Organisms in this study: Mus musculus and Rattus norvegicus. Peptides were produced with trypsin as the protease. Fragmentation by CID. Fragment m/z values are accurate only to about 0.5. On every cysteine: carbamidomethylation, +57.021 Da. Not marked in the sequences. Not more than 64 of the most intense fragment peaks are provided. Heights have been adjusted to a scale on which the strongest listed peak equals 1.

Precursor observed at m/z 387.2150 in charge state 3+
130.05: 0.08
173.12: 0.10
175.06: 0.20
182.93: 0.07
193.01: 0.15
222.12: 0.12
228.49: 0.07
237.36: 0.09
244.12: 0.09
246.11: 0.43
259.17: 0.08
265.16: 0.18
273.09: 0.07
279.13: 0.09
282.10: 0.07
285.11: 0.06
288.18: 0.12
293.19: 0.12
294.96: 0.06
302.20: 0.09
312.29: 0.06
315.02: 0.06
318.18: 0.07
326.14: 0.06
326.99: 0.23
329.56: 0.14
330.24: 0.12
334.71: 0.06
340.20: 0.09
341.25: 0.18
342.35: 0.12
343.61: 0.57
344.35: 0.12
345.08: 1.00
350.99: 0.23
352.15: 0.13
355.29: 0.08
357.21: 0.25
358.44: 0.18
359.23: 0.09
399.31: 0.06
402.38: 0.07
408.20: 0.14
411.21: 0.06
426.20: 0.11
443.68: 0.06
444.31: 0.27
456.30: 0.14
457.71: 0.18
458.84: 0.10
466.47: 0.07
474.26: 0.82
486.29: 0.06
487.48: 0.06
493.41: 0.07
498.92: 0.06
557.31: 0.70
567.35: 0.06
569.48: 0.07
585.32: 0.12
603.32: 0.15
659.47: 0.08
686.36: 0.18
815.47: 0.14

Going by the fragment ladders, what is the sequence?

The precursor ion at m/z 387.2150 carries charge 3+, so its neutral mass is 1158.623 Da.

The y-ion series, read from the C-terminus, with a start of 19.018 (water plus a proton):
y1 175.06: +156.04 = R
y2 246.11: +71.05 = A
y3 345.08: +98.97 = V
y4 474.26: +129.18 = E
y5 603.32: +129.06 = E
The last y ion falls 556.31 short of MH+, which corresponds to an open gap

The b series is read from the N-terminus and starts from a proton (1.007):
b(n) 357.21: +356.20 = an open gap
b(n) 444.31: +87.10 = S
b(n) 557.31: +113.00 = L/I
b(n) 686.36: +129.05 = E
b(n) 815.47: +129.11 = E
Whole peptide (MH+, less water) minus the last b ion: 326.15 = perhaps Y + Y

The steps fix {356.20}SLEEVAR, where a mass stands for residues that they leave open. L is written for L/I.

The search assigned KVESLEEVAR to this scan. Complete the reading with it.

356.20: KVE, 356.206 by calculation
Whole peptide: calculated 1158.624 Da, measured 1158.623.

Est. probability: 0.99
Peak labels: 175.06 is y1, 246.11 is y2, 345.08 is y3, 173.12 is y3 2+, 474.26 is y4, 603.32 is y5, 302.20 is y5 2+, 402.38 is y7 2+, 357.21 is b3, 444.31 is b4, 557.31 is b5, 279.13 is b5 2+, 686.36 is b6, 343.61 is b6 2+, 815.47 is b7, 408.20 is b7 2+, 493.41 is b9 2+, 456.30 is y4-H2O, 585.32 is y5-H2O, 340.20 is b3-NH3, 426.20 is b4-H2O, 334.71 is b6-H2O 2+, 399.31 is b7-H2O 2+, 457.71 is b8 2+ or y8-H2O 2+